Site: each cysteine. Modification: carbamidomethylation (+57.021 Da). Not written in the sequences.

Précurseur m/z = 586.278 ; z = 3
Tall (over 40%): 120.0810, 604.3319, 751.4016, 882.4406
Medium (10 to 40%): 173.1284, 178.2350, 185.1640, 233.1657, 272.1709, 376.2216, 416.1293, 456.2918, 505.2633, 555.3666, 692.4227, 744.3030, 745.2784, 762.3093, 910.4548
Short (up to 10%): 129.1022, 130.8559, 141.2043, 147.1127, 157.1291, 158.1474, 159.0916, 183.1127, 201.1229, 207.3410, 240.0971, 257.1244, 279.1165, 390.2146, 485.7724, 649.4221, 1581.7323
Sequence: QFADENGLMFVEASAK
Chance of being right: 90%
Modified residues: none; Elemental formula: C77H117N19O26S; Calculated monoisotopic mass: 1755.8138 Da; Backbone bonds with an ion: 7 of 15; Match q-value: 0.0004; Observed mass: 1755.812 Da; Stretches of unproven order: Q1-G7, A13-A15
Peak annotations:
m/z 120.0810: imm F
m/z 129.1022: y1-H2O
m/z 147.1127: y1
m/z 201.1229: y2-NH3
m/z 279.1165: internal MF
m/z 376.2216: y4
m/z 505.2633: y5
m/z 604.3319: y6
m/z 744.3030: b7-H2O
m/z 745.2784: b7-NH3
m/z 751.4016: y7
m/z 762.3093: b7
m/z 882.4406: y8

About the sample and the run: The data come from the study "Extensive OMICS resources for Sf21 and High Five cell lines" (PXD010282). The study's record names Spodoptera frugiperda and Trichoplusia ni. The sample: strain: High Five; material: cells; extract: tryptic peptides, high pH reversed-phase prefractionated; method: MaxQuant Andromeda peak list, HCD FTMS. Cleaved with trypsin. Processing: isotope clusters collapsed and converted to charge 1; other peaks left as measured.